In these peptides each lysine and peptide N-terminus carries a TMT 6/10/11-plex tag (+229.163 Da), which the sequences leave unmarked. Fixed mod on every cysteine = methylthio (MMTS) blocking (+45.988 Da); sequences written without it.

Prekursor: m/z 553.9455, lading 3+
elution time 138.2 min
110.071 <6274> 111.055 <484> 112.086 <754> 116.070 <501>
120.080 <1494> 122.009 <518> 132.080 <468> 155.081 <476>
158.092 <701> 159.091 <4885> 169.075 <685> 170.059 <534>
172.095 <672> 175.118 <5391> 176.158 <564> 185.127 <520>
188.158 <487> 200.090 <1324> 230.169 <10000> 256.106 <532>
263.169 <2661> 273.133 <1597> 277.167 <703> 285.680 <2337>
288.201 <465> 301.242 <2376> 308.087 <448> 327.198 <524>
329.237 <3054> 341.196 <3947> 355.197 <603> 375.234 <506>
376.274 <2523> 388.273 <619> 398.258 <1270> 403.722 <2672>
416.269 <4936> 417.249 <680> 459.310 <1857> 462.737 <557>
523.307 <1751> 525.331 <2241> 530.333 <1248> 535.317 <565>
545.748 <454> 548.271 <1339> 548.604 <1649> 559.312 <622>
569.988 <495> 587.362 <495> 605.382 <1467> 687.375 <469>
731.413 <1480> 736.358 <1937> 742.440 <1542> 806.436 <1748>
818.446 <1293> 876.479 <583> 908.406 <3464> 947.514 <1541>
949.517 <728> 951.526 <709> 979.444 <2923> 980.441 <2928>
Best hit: VSHQAGDCWLIR [high]
Molecular formula: C69[13C]4H115N20[15N]O19S2
Calculated monoisotopic mass: 1658.8224 Da
Error: -4.7 ppm
Explained intensity: 60%
Bonds covered: 9 of 11
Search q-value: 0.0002
Source protein: Major vault protein (Mvp, Q62667)
Measured neutral mass: 1658.815 Da
Order not fixed by the main ion series: G6-D7, W9-L10
Marked peaks: 175.12 -> y1, 288.20 -> y2, 587.36 -> y4, 736.36 -> y5, 908.41 -> y7, 979.44 -> y8, 329.24 -> b1, 416.27 -> b2, 277.17 -> b3^2, 341.20 -> b4^2, 462.74 -> b7^2, 158.09 -> y1-NH3, 398.26 -> b2-H2O, 535.32 -> b3-H2O, 301.24 -> a1, 388.27 -> a2, 525.33 -> a3, 548.27 -> precursor-NH3^3, 110.07 -> H immonium, 112.09 -> R-NH3 immonium, 159.09 -> W immonium, 230.17 -> tag ion, 548.60 -> precursor-NH3^3 isotope, 980.44 -> y8 isotope

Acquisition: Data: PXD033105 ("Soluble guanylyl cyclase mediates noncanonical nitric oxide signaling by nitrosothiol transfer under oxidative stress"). Species in the dataset: Mus musculus and Rattus norvegicus. Enzyme: trypsin. These spectra were measured on Q Exactive HF.